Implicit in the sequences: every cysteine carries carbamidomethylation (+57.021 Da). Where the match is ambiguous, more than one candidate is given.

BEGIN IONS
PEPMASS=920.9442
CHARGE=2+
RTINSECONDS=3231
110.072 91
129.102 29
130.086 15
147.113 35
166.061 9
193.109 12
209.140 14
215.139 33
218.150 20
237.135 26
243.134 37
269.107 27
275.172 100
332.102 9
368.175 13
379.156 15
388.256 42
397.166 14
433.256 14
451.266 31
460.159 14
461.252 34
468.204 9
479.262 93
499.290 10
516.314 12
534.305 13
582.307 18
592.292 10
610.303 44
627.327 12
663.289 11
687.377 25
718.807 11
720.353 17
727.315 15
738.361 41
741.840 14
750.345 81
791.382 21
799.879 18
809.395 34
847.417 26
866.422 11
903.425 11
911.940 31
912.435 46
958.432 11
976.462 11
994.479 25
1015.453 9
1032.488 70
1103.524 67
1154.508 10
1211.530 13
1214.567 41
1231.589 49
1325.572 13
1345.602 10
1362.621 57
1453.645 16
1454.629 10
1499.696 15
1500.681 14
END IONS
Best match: EIVHMQAGQCGNQIGAK - confident, 99%
Modified residues: only the fixed ones | Calculated monoisotopic mass: 1839.8720 Da | Mass error: +1.0 ppm | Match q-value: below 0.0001 | Measured neutral mass: 1839.874 Da
Explained peaks: 147.113 (y1), 218.150 (y2), 275.172 (y3), 388.256 (y4), 516.314 (y5), 687.377 (y7), 847.417 (y8), 1032.488 (y10), 1103.524 (y11), 1231.589 (y12), 1362.621 (y13), 1499.696 (y14), 750.345 (y14++), 799.879 (y15++), 243.134 (b2), 479.262 (b4), 610.303 (b5), 738.361 (b6), 809.395 (b7), 866.422 (b8), 994.479 (b9), 1154.508 (b10), 1211.530 (b11), 1325.572 (b12), 663.289 (b12++), 1453.645 (b13), 727.315 (b13++), 129.102 (y1-H2O), 130.086 (y1-NH3), 499.290 (y5-NH3), 1214.567 (y12-NH3), 1345.602 (y13-NH3), 741.840 (y14-NH3++), 461.252 (b4-H2O), 592.292 (b5-H2O), 720.353 (b6-H2O), 791.382 (b7-H2O), 976.462 (b9-H2O), 718.807 (b13-NH3++), 215.139 (a2), 451.266 (a4), 582.307 (a5), 911.940 (p-H2O++), 912.435 (p-NH3++), 209.140 (internal VH-CO), 237.135 (internal VH), 269.107 (internal HM), 332.102 (internal CGN), 368.175 (internal VHM), 397.166 (internal HMQ), 460.159 (internal QCGN), 468.204 (internal HMQA), 110.072 (immonium H)

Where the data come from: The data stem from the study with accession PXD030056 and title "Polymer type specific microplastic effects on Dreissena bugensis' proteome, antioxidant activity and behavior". This one is from Dreissena rostriformis bugensis. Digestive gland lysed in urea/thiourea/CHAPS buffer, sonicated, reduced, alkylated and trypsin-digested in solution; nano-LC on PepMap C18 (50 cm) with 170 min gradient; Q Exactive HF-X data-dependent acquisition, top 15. Recorded for this sample: material: digestive gland. Proteins were subjected to digestion with trypsin. Note that the instrument was Q Exactive HF-X.